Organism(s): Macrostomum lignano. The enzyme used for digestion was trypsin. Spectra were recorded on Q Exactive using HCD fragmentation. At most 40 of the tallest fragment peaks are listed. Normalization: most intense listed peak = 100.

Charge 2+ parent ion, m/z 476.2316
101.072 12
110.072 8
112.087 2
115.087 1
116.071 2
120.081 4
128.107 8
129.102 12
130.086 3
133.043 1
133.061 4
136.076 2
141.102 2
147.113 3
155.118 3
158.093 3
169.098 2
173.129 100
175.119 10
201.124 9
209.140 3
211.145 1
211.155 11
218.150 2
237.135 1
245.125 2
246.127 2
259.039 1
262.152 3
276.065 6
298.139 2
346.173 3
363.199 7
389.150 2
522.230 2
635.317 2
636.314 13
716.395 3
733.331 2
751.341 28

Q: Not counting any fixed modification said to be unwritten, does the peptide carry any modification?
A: Yes - carbamidomethylation on C4.

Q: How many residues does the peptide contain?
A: Peptide length = 8 residues.

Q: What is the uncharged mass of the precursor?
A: First m/z − 1.00728, then × 2: 950.449 Da.

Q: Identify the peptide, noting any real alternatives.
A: TVDC(+57.02)LTSR
How sure: near certain
Competing matches: none close

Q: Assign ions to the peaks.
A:
173.129,a2
751.341,y6
636.314,y5
175.119,y1
201.124,b2
363.199,y3
276.065,internal-DC(+57.02)
158.093,y1-NH3
262.152,y2
346.173,y3-NH3
298.139,b3-H2O
389.150,internal-DC(+57.02)L
112.087,immonium R-NH3
733.331,y6-H2O
245.125,y2-NH3
133.043,immonium C(cam)